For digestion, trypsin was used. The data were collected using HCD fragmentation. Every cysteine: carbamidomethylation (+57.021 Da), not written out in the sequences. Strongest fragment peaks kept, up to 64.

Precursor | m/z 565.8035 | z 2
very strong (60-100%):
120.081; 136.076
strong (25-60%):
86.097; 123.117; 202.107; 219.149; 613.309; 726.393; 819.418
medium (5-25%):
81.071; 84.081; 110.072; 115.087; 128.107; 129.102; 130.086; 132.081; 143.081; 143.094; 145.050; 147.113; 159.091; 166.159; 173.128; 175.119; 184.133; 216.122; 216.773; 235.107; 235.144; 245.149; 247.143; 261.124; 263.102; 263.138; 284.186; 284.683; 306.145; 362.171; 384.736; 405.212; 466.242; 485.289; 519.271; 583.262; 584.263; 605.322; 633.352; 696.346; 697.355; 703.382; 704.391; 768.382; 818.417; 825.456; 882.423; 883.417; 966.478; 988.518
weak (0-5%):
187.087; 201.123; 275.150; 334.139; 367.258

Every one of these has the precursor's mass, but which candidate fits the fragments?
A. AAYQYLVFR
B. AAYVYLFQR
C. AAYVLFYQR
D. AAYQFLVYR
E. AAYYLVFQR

C fits best. Match counts for b and y ions: 5 for A, 7 for B, 9 for C, 5 for D and 5 for E.

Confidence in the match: high, 99%
Assignments:
- imm L/I, 86.097
- a_2, 115.087
- imm F, 120.081
- imm Y, 136.076
- b_2, 143.081
- y_1, 175.119
- b_3, 306.145
- b_4, 405.212
- y_3, 466.242
- y_4, 613.309
- y_5, 726.393
- y_6, 825.456
- y_7, 988.518